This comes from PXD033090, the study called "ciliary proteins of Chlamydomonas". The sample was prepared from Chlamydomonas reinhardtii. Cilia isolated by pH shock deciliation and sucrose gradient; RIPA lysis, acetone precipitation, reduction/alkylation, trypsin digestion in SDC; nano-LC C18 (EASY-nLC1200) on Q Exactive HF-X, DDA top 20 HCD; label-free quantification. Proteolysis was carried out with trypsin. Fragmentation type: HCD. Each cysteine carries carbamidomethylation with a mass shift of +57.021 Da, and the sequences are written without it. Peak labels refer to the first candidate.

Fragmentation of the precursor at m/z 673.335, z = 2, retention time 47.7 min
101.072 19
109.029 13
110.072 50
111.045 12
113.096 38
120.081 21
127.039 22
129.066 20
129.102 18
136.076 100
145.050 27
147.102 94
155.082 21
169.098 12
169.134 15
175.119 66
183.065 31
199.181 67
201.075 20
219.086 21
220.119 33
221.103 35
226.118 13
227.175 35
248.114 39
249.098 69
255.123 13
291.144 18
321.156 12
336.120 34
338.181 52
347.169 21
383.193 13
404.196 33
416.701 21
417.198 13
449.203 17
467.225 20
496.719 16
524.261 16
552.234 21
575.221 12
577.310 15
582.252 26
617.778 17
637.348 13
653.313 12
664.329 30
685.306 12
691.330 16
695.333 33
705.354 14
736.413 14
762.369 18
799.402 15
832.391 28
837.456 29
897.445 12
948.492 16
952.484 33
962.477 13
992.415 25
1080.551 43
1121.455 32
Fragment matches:
175.12  y1
338.18  y2
524.26  y3
637.35  y4
736.41  y5
837.46  y6
952.48  y7
1080.55  y8
321.16  y2-NH3
248.11  b2-H2O
249.10  b2-NH3
101.07  a1
664.33  precursor-H2O^2+
110.07  imm(H)
136.08  imm(Y)
Assignment: QHQDTVLWYR 0.99
Mods: none | Share of listed intensity explained: 34% | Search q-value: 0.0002 | Protein: Intraflagellar transport protein 80 (CHLRE_03g204150v5, A5Z0S9) | Residues: 705-714 | Taxon: Chlamydomonas reinhardtii | Neutral mass: 1344.655 Da | Residues whose order the peaks leave open: Q1-H2
Probable co-eluting peptide: LLECHLDEYR/2 at m/z 674.32, with b2 227.18, y3 467.23, y4 582.25, y5 695.33, y6 832.39